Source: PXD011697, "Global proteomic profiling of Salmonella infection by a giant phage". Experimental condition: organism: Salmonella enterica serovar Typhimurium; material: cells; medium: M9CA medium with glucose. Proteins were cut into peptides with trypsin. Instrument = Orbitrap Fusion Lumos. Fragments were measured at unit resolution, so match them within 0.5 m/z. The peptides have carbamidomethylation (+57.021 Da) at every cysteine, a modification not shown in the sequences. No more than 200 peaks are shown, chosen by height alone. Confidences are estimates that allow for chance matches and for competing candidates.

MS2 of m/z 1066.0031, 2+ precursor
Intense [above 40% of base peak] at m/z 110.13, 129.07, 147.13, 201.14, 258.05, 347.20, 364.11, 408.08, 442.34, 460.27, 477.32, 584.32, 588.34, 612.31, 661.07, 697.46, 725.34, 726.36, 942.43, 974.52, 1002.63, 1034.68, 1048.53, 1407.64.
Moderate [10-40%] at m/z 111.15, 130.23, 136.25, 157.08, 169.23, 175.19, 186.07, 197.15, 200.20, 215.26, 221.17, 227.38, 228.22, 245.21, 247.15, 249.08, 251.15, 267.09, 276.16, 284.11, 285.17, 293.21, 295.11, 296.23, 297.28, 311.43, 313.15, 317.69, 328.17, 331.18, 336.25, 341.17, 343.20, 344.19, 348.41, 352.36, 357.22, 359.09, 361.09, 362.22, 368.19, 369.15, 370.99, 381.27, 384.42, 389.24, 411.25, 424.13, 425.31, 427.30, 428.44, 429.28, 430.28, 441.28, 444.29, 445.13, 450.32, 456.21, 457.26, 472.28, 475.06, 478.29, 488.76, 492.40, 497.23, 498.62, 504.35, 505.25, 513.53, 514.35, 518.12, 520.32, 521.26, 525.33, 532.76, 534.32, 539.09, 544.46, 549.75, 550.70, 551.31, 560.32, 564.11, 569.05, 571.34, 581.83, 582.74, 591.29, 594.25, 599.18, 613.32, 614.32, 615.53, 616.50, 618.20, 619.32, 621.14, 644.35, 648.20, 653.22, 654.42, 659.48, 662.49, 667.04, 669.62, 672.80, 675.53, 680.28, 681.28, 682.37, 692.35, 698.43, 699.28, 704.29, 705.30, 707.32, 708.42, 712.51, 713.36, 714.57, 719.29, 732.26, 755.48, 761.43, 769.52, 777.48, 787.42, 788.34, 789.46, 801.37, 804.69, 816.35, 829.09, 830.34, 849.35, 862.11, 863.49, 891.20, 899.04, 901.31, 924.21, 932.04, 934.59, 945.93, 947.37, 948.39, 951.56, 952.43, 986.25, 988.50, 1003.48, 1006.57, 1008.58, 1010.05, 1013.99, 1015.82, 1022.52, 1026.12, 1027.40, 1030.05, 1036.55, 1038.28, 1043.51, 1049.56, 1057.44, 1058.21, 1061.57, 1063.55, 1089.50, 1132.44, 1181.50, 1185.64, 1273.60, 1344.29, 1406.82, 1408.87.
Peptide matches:
1. M[Oxidation]TPEHLPTEQYEAQLAEK, 0.99
Modified residues: oxidation on M1
Theoretical neutral mass: 2129.9939 Da
Mass error: -1.1 ppm
Matched intensity: 19%
Cleavages seen: 11 of 17
Precursor neutral mass: 2129.992 Da
Residues whose order the peaks leave open: M1-T2, P3-H5, P7-Q10
Interpreted peaks: y1+ (147.13) | y2+ (276.16) | y3+ (347.20) | y4+ (460.27) | y5+ (588.34) | y6+ (659.48) | y7+ (788.34) | y8+ (951.56) | y16++ (942.43) | b2+ (249.08) | b5+ (612.31) | b6+ (725.34) | y1-H2O+ (129.07) | y5-NH3+ (571.34) | y9-H2O+ (1061.57) | b3-H2O+ (328.17) | b5-H2O+ (594.25) | b6-H2O+ (707.32) | a2+ (221.17) | immonium H (110.13) | b5+ isotope (613.32)